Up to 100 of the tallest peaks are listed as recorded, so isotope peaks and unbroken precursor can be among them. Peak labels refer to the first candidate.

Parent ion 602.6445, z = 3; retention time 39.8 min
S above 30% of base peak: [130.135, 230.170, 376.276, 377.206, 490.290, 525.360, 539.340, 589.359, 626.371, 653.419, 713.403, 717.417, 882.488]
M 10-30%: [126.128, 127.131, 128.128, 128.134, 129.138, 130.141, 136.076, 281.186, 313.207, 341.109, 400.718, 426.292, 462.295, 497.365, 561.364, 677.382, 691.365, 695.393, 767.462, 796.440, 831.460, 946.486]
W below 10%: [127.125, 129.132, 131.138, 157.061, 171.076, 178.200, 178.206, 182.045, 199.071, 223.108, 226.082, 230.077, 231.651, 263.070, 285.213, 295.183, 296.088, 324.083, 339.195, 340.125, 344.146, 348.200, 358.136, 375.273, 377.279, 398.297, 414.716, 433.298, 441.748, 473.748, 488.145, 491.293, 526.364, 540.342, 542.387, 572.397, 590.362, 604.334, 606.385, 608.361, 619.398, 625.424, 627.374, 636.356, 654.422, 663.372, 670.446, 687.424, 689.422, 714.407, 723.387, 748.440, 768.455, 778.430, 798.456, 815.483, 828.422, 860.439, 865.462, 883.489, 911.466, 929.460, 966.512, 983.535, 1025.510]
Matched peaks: 376.276 [y1]; 589.359 [b3]; 539.340 [y2]; 713.403 [y4]; 490.290 [b2]; 626.371 [y3]; 525.360 [b3-CH4SO]; 377.206 [b1]; 717.417 [b4]; 230.170 [intact tag]; 130.135 [reporter ion]; 653.419 [b4-CH4SO]; 882.488 [b6-CH4SO]; 426.292 [b2-CH4SO]; 128.128 [reporter ion]; 126.128 [reporter ion]; 767.462 [b5-CH4SO]; 127.131 [reporter ion]; 128.134 [reporter ion]; 946.486 [b6]; 796.440 [y5-CH4SO]; 130.141 [reporter ion]; 129.138 [reporter ion]; 561.364 [a3]; 462.295 [a2]; 695.393 [y4-H2O]; 831.460 [b5]; 136.076 [imm Y]; 714.407 [y4 isotope]; 911.466 [y6-CH4SO]; 131.138 [reporter ion]; 358.136 [int QND]; 127.125 [reporter ion]; 129.132 [reporter ion]; 929.460 [b6-NH3]; 263.070 [int DM[Oxidation]]; 230.077 [int ND]; 1025.510 [y7-CH4SO]; 627.374 [y3 isotope]; 608.361 [y3-H2O]; 860.439 [y5]; 590.362 [b3 isotope]; 540.342 [y2 isotope]; 491.293 [b2 isotope]; 883.489 [b6-CH4SO isotope]; 348.200 [y4-H2O^2]; 377.279 [y1 isotope]; 526.364 [b3-CH4SO isotope]; 689.422 [a4]; 654.422 [b4-CH4SO isotope]
Putative IDs:
1. [TMT6plex]-M[Oxidation]LVQNDM[Oxidation]SSYK[TMT6plex] (99%)
Modified residues: a TMT 6/10/11-plex tag on the N-terminus, oxidation on M1, oxidation on M7 and a TMT 6/10/11-plex tag on K11
Molecular formula: C71[13C]8H130N16[15N]2O25S2
Calculated monoisotopic mass: 1804.9105 Da
Error: +0.6 ppm
Bonds covered: 10 of 10
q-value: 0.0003
From protein: Acyl-coenzyme A synthetase ACSM3, mitochondrial (Acsm3, Q3UNX5)
Protein's organism: Mus musculus
Order not shown by the fragments: none

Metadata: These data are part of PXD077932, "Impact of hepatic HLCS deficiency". Source species: Mus musculus. The sample: run type: fraction series; material: liver; genotype: Hlcs floxed; time: 24 h fasted; tmt mix: eGFP-injected control and iCre-injected Hlcs liver knockout; fraction: 3. Digested with trypsin. Precursors were fragmented using HCD; instrument: Orbitrap Fusion Lumos.